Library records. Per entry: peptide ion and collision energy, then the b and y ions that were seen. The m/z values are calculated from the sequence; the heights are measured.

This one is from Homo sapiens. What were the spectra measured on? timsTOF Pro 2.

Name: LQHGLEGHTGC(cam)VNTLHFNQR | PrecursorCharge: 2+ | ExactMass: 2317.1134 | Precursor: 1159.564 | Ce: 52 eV
# Ion m/z|intensity|ion
436.230|100|b_4
549.314|18|b_5
564.289|74|y_4
678.357|70|b_6
701.348|60|y_5
735.378|61|b_7
872.437|30|b_8
915.480|49|y_7
1029.522|54|y_8
1030.506|65|b_10
1446.691|57|y_12
1583.750|34|y_13

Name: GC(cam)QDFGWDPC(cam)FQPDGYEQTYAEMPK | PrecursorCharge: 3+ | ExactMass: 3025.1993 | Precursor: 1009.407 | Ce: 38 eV
# Ion m/z|intensity|ion
244.166|43|y_2
375.206|46|y_3
461.145|44|b_4
575.286|5|y_5
608.213|50|b_5
665.235|49|b_6
716.308|60|y_12++
738.349|26|y_6
764.835|82|y_13++
828.864|100|y_14++
839.397|36|y_7
851.314|81|b_7
966.341|55|b_8
967.455|44|y_8
1030.940|65|y_17++
1088.453|5|y_18++
1096.498|41|y_9
1181.493|31|y_19++
1210.004|53|y_20++
1283.538|37|y_21++
1316.583|61|y_11
1370.493|50|b_11
1431.610|34|y_12
1498.551|26|b_12
1528.662|24|y_13

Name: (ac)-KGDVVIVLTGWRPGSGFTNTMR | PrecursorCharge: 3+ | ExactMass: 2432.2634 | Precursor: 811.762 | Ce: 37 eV
# Ion m/z|intensity|ion
343.161|46|b_3
705.341|65|y_12++
733.852|100|y_13++
769.366|38|y_6
784.375|39|y_14++
826.388|33|y_7
840.917|38|y_15++
890.452|52|y_16++
946.994|53|y_17++
996.528|59|y_18++
1046.062|43|y_19++
1064.563|15|b_20++
1067.494|20|y_10
1103.576|27|y_20++
1132.086|45|y_21++

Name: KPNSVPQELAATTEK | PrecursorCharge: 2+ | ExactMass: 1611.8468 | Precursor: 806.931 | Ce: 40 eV
# Ion m/z|intensity|ion
340.198|74|b_3
377.203|99|y_3
427.230|39|b_4
526.298|100|b_5
549.288|73|y_5
620.325|41|y_6
733.409|69|y_7
751.410|60|b_7
862.452|70|y_8
880.452|50|b_8
990.510|51|y_9
993.536|43|b_9
1064.573|27|b_10
1087.563|87|y_10
1135.611|56|b_11
1236.658|56|b_12
1273.663|78|y_12